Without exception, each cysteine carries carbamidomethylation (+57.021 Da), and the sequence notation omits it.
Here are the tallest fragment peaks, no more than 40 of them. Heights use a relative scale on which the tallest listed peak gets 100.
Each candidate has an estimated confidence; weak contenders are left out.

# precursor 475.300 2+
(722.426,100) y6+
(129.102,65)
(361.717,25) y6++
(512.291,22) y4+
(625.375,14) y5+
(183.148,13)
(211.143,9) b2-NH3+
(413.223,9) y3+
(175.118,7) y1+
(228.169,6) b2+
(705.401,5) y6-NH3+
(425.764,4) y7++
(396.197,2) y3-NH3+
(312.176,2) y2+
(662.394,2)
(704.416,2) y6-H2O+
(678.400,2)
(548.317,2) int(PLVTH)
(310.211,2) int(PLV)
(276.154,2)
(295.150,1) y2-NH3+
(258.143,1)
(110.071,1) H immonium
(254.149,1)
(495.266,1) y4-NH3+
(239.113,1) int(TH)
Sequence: VKPLVTHR
Probability correct: 0.99
Calculated monoisotopic mass: 948.5869 Da | Observed mass: 948.585 Da

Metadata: Species sampled: Homo sapiens. Fragmented by HCD.